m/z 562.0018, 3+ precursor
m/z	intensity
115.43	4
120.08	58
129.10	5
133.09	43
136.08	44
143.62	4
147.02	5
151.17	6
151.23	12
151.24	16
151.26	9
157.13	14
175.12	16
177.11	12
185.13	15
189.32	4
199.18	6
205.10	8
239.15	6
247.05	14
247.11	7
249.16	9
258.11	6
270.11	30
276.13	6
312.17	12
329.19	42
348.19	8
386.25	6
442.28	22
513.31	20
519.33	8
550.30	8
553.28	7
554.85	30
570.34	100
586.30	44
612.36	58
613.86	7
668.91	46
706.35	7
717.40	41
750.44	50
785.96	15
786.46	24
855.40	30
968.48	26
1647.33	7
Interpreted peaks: 136.08 -> imm(Y); 157.13 -> a2; 175.12 -> y1; 185.13 -> b2; 348.19 -> b3; 519.33 -> y10^2; 554.85 -> y11^2; 612.36 -> y12^2; 668.91 -> y13^2; 750.44 -> y14^2; 785.96 -> y15^2; 786.46 -> y15^2 isotope
Best match: LAYLDAAAIAGLRPLR [90%]
PTMs: none | Monoisotopic mass: 1682.9832 Da | Precursor error: +0.2 ppm | Share of listed intensity explained: 34% | Backbone bonds with an ion: 7 of 15 | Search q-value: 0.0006 | Residues whose order the peaks leave open: A7-L15
Likely co-fragmented peptide: KDWGVPGDLFGALPGR, charge 3, m/z 562.30; its peaks: 329.19 -> y3; 442.28 -> y4; 513.31 -> y5; 570.34 -> y6; 586.30 -> b5; 717.40 -> y7; 855.40 -> b8; 968.48 -> b9

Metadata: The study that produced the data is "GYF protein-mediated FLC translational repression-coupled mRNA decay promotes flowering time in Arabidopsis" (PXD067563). The sample comes from Arabidopsis thaliana. Experimental condition: material: seedlings; time: 1 week old; genotype: wild type; treatment: GFP-Trap pull-down; extract: GFP-Trap immunoprecipitate, on-bead digest. Protease: trypsin. Acquisition: HCD on Orbitrap Eclipse.